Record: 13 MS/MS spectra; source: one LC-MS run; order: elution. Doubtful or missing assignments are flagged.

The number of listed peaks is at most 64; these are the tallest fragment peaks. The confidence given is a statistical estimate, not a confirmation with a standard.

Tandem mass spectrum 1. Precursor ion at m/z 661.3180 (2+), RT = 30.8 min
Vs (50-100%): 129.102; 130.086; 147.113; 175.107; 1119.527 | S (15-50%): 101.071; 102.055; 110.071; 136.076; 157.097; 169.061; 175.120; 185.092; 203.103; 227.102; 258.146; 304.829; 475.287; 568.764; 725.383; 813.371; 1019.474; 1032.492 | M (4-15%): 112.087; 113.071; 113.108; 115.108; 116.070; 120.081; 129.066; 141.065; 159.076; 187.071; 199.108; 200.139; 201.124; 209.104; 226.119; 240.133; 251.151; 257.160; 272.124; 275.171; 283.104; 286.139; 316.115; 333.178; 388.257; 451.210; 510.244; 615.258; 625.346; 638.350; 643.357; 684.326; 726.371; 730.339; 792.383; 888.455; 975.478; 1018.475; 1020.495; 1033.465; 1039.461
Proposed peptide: TTSGSYSYSIQK
Conf.: firm
Species: Homo sapiens
Precursor neutral mass: 1320.621 Da
Fragment assignments: {"101.071": "imm Q", "129.102": "y_1-H2O", "130.086": "y_1-NH3", "136.076": "imm Y", "147.113": "y_1", "175.107": "a_2", "185.092": "b_2-H2O", "201.124": "internal SI", "203.103": "b_2", "257.160": "y_2-H2O", "258.146": "y_2-NH3", "272.124": "b_3-H2O", "275.171": "y_2", "388.257": "y_3", "475.287": "y_4", "638.350": "y_5", "725.383": "y_6", "975.478": "y_8", "1032.492": "y_9", "1119.527": "y_10"}

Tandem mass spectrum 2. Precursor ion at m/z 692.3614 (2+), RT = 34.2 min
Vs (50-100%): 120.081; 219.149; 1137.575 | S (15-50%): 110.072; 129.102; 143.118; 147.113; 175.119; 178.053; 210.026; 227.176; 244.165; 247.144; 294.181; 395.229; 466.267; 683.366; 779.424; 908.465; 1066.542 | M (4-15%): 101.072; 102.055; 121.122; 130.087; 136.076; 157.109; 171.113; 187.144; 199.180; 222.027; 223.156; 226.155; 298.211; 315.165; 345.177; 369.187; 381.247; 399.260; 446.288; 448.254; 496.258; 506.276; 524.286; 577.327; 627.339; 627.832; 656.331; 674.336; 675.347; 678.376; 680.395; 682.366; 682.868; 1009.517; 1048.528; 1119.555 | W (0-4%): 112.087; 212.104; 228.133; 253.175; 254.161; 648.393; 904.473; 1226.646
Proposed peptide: FVAGTETTSTTLR
Conf.: firm
Species: Homo sapiens
Precursor neutral mass: 1382.708 Da
Fragment assignments: {"102.055": "imm E", "112.087": "imm R-NH3", "120.081": "imm F", "143.118": "internal VA-CO", "157.109": "y_1-H2O", "171.113": "internal VA", "175.119": "y_1", "219.149": "a_2", "228.133": "internal VAG", "247.144": "b_2", "496.258": "y_9-H2O++", "577.327": "y_5", "678.376": "y_6", "683.366": "prec-H2O++", "779.424": "y_7", "908.465": "y_8", "1009.517": "y_9", "1048.528": "y_10-H2O", "1066.542": "y_10", "1119.555": "y_11-H2O", "1137.575": "y_11"}

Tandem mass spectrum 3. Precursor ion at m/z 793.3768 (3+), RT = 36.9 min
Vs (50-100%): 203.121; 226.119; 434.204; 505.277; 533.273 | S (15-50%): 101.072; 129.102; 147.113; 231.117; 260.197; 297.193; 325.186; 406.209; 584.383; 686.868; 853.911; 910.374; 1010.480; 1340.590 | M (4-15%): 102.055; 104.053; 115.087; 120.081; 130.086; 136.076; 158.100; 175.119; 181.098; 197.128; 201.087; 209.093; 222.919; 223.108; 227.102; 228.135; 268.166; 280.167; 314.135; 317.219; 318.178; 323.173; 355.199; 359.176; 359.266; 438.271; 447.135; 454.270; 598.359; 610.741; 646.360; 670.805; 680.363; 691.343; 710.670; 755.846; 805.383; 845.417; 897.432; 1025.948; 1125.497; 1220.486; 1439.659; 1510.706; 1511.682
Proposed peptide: MVQPQ[Deamidated]SPVAVSQSKPGC[Carbamidomethyl]YDNGK
Conf.: firm
Species: Homo sapiens
Precursor neutral mass: 2377.109 Da
Fragment assignments: {"101.072": "imm Q", "104.053": "imm M", "129.102": "y_1-H2O", "130.086": "y_1-NH3", "136.076": "imm Y", "147.113": "y_1", "203.121": "a_2", "231.117": "b_2", "268.166": "internal PVA", "314.135": "internal PQ[Deamidated]S", "318.178": "y_3", "325.186": "internal VQP", "355.199": "internal SPVA", "359.176": "b_3", "454.270": "internal PVAVS", "670.805": "y_12++", "755.846": "y_14++", "805.383": "y_15++", "853.911": "y_16++", "897.432": "y_17++", "910.374": "y_8", "1010.480": "y_19++", "1125.497": "y_10", "1340.590": "y_12", "1439.659": "y_13", "1510.706": "y_14"}

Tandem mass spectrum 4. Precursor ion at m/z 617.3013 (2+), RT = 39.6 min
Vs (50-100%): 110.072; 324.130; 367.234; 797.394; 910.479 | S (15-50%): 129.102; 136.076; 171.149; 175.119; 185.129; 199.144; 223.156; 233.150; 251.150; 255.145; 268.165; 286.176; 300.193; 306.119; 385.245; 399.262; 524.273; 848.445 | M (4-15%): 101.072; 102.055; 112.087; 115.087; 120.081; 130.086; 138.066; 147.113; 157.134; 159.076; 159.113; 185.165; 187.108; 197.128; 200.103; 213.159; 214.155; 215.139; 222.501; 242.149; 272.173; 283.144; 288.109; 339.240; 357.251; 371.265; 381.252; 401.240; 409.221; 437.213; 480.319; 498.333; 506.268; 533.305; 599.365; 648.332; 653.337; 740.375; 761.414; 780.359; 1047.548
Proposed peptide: GEHLGSFYAPR
Conf.: good
Species: Homo sapiens
Precursor neutral mass: 1232.588 Da
Fragment assignments: {"102.055": "imm E", "110.072": "imm H", "112.087": "imm R-NH3", "120.081": "imm F", "136.076": "imm Y", "159.076": "a_2", "175.119": "y_1", "223.156": "internal HL-CO", "251.150": "internal HL", "255.145": "y_2-NH3", "272.173": "y_2", "306.119": "b_3-H2O", "324.130": "b_3", "409.221": "a_4", "437.213": "b_4", "506.268": "y_4", "524.273": "y_9++", "653.337": "y_5", "740.375": "y_6", "780.359": "y_7-NH3", "797.394": "y_7", "910.479": "y_8", "1047.548": "y_9"}

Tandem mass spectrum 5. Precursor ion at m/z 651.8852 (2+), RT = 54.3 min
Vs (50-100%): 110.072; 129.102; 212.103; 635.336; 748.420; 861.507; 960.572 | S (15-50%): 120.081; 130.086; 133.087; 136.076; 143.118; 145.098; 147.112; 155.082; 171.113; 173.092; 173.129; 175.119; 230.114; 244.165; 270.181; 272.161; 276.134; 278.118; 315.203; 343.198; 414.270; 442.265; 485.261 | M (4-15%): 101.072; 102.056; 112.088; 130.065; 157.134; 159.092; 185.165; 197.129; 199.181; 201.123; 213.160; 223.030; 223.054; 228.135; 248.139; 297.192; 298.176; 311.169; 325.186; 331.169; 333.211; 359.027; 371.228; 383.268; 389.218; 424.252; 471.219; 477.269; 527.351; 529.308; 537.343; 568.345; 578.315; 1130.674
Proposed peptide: ATGLVLIGTGSSVK
Conf.: firm
Species: Homo sapiens
Precursor neutral mass: 1301.756 Da
Fragment assignments: {"129.102": "y_1-H2O", "130.086": "y_1-NH3", "143.118": "internal GL-CO", "145.098": "a_2", "147.112": "y_1", "155.082": "b_2-H2O", "171.113": "internal GL", "173.092": "b_2", "185.165": "internal LV-CO", "212.103": "b_3-H2O", "213.160": "internal LV", "230.114": "b_3", "270.181": "internal GLV", "272.161": "internal TGL", "315.203": "y_3-H2O", "325.186": "b_4-H2O", "333.211": "y_3", "343.198": "b_4", "371.228": "internal TGLV", "383.268": "internal GLVL", "414.270": "a_5", "424.252": "b_5-H2O", "442.265": "b_5", "477.269": "y_5", "537.343": "b_6-H2O", "578.315": "y_6", "635.336": "y_7", "748.420": "y_8", "861.507": "y_9", "960.572": "y_10", "1130.674": "y_12"}

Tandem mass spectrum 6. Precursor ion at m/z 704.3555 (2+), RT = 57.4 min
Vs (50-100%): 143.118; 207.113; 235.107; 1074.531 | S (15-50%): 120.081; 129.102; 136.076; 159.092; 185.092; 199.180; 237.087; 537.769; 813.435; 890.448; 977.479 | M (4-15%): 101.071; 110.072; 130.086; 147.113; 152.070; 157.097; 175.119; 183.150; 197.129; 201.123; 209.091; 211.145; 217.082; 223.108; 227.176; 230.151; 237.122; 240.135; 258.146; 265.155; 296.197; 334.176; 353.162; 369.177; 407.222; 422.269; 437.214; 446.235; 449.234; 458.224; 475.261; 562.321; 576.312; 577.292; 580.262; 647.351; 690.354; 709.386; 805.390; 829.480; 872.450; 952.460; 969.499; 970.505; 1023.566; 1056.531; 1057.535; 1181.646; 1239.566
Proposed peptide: SFVPSWGATATGAR
Conf.: firm
Species: Homo sapiens
Precursor neutral mass: 1406.696 Da
Fragment assignments: {"120.081": "imm F", "157.097": "internal PS-CO", "159.092": "imm W", "175.119": "y_1", "185.092": "internal PS", "197.129": "internal VP", "207.113": "a_2", "235.107": "b_2", "334.176": "b_3", "437.214": "y_9-NH3++", "475.261": "y_5", "537.769": "y_11++", "576.312": "y_6", "647.351": "y_7", "890.448": "y_9", "977.479": "y_10", "1056.531": "y_11-H2O", "1057.535": "y_11-H2O isotope", "1074.531": "y_11"}

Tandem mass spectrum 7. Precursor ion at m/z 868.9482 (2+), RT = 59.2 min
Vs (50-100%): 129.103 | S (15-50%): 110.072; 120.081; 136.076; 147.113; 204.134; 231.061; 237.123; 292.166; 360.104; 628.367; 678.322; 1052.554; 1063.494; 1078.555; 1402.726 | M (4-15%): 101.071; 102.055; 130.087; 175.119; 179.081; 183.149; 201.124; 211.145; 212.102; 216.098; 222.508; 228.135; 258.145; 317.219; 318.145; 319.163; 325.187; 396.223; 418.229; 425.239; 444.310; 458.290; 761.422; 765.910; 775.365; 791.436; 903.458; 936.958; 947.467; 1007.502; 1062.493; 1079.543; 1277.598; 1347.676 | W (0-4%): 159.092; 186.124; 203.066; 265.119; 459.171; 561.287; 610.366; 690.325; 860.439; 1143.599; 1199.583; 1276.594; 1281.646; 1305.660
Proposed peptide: [Carbamyl]-YKPNLASEYPIVDGK
Conf.: firm
Species: Homo sapiens
Precursor neutral mass: 1735.882 Da
Fragment assignments: {"102.055": "imm E", "129.103": "y_1-H2O", "130.087": "y_1-NH3", "136.076": "imm Y", "147.113": "y_1", "179.081": "a_1", "186.124": "y_2-H2O", "204.134": "y_2", "318.145": "b_2-NH3", "319.163": "y_3", "325.187": "internal PNL", "396.223": "y_7++", "418.229": "y_4", "425.239": "internal PIVD", "610.366": "y_6-H2O", "628.367": "y_6", "765.910": "y_14++", "791.436": "y_7", "860.439": "prec-NH3++", "903.458": "y_8-NH3", "1007.502": "y_9", "1078.555": "y_10", "1305.660": "y_12", "1402.726": "y_13"}

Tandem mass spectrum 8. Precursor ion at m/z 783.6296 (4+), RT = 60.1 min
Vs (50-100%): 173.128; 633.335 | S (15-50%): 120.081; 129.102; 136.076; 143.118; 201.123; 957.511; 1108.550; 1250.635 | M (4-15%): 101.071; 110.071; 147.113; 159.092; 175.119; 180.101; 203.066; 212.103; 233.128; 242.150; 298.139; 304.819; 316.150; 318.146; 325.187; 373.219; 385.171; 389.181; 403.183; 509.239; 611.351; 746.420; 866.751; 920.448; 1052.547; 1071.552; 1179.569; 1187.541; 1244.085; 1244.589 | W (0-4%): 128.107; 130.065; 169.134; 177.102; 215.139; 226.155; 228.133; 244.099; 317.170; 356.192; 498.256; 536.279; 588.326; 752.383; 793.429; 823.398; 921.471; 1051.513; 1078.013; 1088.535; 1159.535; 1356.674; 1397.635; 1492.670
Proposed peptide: SIDSLQLGYAEDGHC[Carbamidomethyl]KGDINPNIPYPTR as its M+1 isotope
Conf.: good
Species: Homo sapiens
Precursor neutral mass: 3130.489 Da (M+1 peak)
Fragment assignments: {"101.071": "imm Q", "110.071": "imm H", "136.076": "imm Y", "173.128": "a_2", "175.119": "y_1", "201.123": "b_2", "203.066": "internal DS", "212.103": "internal NP", "228.133": "internal IN", "242.150": "internal LQ", "298.139": "b_3-H2O", "316.150": "b_3", "317.170": "y_5++", "325.187": "internal INP", "356.192": "y_3-NH3", "373.219": "y_3", "385.171": "b_4-H2O", "403.183": "b_4", "498.256": "b_5-H2O", "536.279": "y_4", "633.335": "y_5", "746.420": "y_6", "957.511": "y_8", "1071.552": "y_9", "1187.541": "y_21++", "1244.085": "y_22++", "1244.589": "y_22++ isotope", "1356.674": "y_12"}

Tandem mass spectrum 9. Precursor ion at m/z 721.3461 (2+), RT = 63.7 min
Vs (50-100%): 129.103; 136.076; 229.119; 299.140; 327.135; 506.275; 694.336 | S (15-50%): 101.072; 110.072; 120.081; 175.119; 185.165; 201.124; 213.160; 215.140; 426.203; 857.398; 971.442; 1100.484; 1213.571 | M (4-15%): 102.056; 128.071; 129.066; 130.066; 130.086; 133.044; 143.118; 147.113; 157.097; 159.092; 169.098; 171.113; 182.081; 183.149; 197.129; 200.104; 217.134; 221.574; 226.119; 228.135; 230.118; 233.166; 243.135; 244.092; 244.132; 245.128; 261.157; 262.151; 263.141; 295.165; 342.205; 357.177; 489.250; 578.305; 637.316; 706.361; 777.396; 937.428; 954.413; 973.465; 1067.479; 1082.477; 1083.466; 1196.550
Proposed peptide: VELENYGMPFSR
Conf.: firm
Species: Homo sapiens
Precursor neutral mass: 1440.678 Da
Fragment assignments: {"102.056": "imm E", "120.081": "imm F", "136.076": "imm Y", "175.119": "y_1", "201.124": "a_2", "215.140": "internal EL-CO", "217.134": "internal PF-CO", "229.119": "b_2", "243.135": "internal EL", "244.092": "internal EN", "245.128": "internal PF", "262.151": "y_2", "342.205": "b_3", "357.177": "internal LEN", "489.250": "y_4-NH3", "506.275": "y_4", "637.316": "y_5", "694.336": "y_6", "857.398": "y_7", "954.413": "y_8-NH3", "971.442": "y_8", "1082.477": "y_9-H2O", "1083.466": "y_9-NH3", "1100.484": "y_9", "1196.550": "y_10-NH3", "1213.571": "y_10"}

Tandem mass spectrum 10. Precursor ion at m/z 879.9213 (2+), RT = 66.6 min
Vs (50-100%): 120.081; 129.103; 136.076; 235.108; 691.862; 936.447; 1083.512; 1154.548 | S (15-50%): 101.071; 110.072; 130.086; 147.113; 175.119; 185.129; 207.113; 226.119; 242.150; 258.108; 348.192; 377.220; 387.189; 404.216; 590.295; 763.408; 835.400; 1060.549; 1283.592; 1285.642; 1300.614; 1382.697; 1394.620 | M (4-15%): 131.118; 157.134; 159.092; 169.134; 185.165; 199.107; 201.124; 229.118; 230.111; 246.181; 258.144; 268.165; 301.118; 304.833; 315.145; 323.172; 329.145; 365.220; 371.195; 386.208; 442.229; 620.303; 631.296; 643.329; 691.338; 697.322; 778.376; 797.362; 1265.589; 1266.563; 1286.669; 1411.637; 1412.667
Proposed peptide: YALQEAFTGSTWQEK
Conf.: firm
Species: Homo sapiens
Precursor neutral mass: 1757.828 Da
Fragment assignments: {"101.071": "imm Q", "120.081": "imm F", "129.103": "y_1-H2O", "130.086": "y_1-NH3", "136.076": "imm Y", "147.113": "y_1", "157.134": "internal AL-CO", "159.092": "imm W", "185.129": "internal AL", "207.113": "a_2", "235.108": "b_2", "242.150": "internal LQ", "258.108": "internal QE", "258.144": "y_2-H2O", "315.145": "internal WQ", "329.145": "internal QEA", "348.192": "b_3", "371.195": "internal LQE", "386.208": "y_3-H2O", "387.189": "y_3-NH3", "404.216": "y_3", "442.229": "internal ALQE", "590.295": "y_4", "691.338": "y_5", "697.322": "y_12-H2O++", "778.376": "y_6", "835.400": "y_7", "936.447": "y_8", "1083.512": "y_9", "1154.548": "y_10", "1265.589": "y_11-H2O", "1266.563": "y_11-NH3", "1283.592": "y_11", "1394.620": "y_12-NH3", "1411.637": "y_12"}

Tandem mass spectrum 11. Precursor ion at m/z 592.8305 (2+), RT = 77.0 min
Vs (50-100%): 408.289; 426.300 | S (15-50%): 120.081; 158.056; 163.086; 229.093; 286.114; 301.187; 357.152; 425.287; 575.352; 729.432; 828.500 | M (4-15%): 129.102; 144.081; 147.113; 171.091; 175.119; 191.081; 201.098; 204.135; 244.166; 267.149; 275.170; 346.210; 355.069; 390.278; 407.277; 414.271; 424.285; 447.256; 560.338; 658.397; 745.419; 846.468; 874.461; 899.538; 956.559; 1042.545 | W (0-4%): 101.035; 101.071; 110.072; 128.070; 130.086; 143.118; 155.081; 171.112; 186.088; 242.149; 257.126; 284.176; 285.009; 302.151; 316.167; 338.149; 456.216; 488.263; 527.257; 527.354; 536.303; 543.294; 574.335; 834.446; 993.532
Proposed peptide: [Carbamyl]-GGAGAVAMLIGPK
Conf.: good
Species: Homo sapiens
Precursor neutral mass: 1183.646 Da
Fragment assignments: {"101.035": "b_1", "129.102": "y_1-H2O", "130.086": "y_1-NH3", "147.113": "y_1", "158.056": "b_2", "186.088": "internal GAG", "201.098": "a_3", "229.093": "b_3", "242.149": "internal AVA", "244.166": "y_2", "257.126": "internal GAGA", "286.114": "b_4", "301.187": "y_3", "302.151": "internal VAM", "316.167": "internal AML", "357.152": "b_5", "414.271": "y_4", "456.216": "b_6", "527.257": "b_7", "527.354": "y_5", "658.397": "y_6", "729.432": "y_7", "828.500": "y_8", "899.538": "y_9", "956.559": "y_10"}

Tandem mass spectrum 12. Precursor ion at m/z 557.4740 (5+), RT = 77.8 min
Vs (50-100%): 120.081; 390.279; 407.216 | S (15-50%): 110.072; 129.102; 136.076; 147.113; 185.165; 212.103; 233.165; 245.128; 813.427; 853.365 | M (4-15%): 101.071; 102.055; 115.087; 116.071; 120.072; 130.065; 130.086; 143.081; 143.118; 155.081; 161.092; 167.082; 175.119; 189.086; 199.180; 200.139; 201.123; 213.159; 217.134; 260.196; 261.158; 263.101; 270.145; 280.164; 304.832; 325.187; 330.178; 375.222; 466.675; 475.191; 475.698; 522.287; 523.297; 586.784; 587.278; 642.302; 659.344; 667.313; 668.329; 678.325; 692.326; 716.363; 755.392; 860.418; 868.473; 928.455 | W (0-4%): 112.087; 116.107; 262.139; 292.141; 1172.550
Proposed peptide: TSVLHDDKEFPNPN[Deamidated]IFDPGHFLDK
Conf.: tentative
Alternative assignments: TSVLHDDKEFPNPNIFDPGHFLDK as its M+1 isotope - tentative
Species: Homo sapiens
Precursor neutral mass: 2782.334 Da
Fragment assignments under the best match: {"102.055": "imm E", "110.072": "imm H", "120.081": "imm F", "129.102": "y_1-H2O", "130.086": "y_1-NH3", "147.113": "y_1", "155.081": "internal PG", "161.092": "a_2", "185.165": "internal VL-CO", "189.086": "b_2", "212.103": "internal PN", "213.159": "internal VL", "217.134": "internal FP-CO", "233.165": "internal IF-CO", "245.128": "internal FP", "261.158": "internal IF", "262.139": "y_2", "263.101": "internal FD", "270.145": "b_3-H2O", "292.141": "internal PGH", "330.178": "y_5++", "375.222": "y_3", "407.216": "y_7++", "522.287": "y_4", "586.784": "b_10++", "659.344": "y_5", "667.313": "internal PGHFLD", "692.326": "b_12++", "716.363": "y_6", "813.427": "y_7", "928.455": "y_8", "1172.550": "b_10"}

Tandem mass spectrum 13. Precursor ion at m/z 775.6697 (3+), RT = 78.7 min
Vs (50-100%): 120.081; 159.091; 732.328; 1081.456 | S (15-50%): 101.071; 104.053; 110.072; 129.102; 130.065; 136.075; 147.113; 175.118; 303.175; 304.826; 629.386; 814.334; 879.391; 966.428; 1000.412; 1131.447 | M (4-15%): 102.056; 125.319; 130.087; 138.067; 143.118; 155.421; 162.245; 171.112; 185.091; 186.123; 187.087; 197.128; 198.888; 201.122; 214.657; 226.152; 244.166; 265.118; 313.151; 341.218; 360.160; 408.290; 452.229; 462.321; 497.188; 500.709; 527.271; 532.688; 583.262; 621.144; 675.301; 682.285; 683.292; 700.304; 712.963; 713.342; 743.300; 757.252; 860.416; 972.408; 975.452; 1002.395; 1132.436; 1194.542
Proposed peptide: SIHNMC[Carbamidomethyl]AWMIDSFGNEEQR
Conf.: firm
Species: Homo sapiens
Precursor neutral mass: 2323.987 Da
Fragment assignments: {"101.071": "imm Q", "102.056": "imm E", "104.053": "imm M", "110.072": "imm H", "120.081": "imm F", "159.091": "imm W", "175.118": "y_1", "201.122": "b_2", "303.175": "y_2", "360.160": "internal MID", "452.229": "b_4", "500.709": "b_8++", "583.262": "b_5", "675.301": "y_5", "732.328": "y_6", "743.300": "b_6", "814.334": "b_7", "879.391": "y_7", "966.428": "y_8", "1000.412": "b_8", "1081.456": "y_9", "1131.447": "b_9", "1194.542": "y_10"}

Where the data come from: The biological material was derived from Homo sapiens. Fragmentation | HCD.